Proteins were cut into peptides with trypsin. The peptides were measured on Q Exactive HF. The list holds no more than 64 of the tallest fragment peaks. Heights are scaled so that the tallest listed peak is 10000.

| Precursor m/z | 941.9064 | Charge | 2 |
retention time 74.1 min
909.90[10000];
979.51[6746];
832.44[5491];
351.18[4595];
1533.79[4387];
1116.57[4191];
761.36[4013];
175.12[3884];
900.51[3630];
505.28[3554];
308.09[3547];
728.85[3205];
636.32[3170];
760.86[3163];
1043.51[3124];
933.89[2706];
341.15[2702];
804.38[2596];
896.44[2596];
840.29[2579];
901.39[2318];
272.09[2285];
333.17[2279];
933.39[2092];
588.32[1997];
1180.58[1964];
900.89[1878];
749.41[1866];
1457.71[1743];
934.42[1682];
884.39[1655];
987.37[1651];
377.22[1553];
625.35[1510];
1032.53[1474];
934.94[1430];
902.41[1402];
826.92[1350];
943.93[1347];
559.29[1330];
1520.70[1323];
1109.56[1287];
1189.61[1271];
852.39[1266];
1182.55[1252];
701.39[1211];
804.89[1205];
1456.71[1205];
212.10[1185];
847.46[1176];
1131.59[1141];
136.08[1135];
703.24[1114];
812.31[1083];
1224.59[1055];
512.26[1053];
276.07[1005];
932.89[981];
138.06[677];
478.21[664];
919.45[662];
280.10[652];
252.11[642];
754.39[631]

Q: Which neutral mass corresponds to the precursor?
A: By the relation M = (m/z − 1.00728) × 2, M is 1881.798 Da.

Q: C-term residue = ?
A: Arginine [R].

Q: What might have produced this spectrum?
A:
  DC[Carbamidomethyl]SPNEHFM[Oxidation]IMGATTR (99%)

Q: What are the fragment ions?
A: y1 175.12 | b2 276.07 | internal PNE 341.15 | y3 377.22 | internal PNEH 478.21 | y5 505.28 | y6 636.32 | b6 703.24 | y13-CH4SO^2+ 728.85 | y7 749.41 | y13^2+ 760.86 | y13^2+ isotope 761.36 | y14^2+ 804.38 | a7 812.31 | y8-CH4SO 832.44 | b7 840.29 | y15-CH4SO^2+ 852.39 | y15^2+ 884.39 | y8 896.44 | parent-CH4SO^2+ 909.90 | parent-H2O^2+ 932.89 | parent-NH3^2+ 933.39 | parent-NH3^2+ isotope 933.89 | y9-CH4SO 979.51 | b8 987.37 | y9 1043.51 | y10-CH4SO 1116.57 | y10 1180.58 | y13-CH4SO 1456.71 | y13-CH4SO isotope 1457.71 | y13 1520.70

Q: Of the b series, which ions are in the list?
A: b2, b6, b7 and b8.

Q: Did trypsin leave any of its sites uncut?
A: Missed cleavages: none.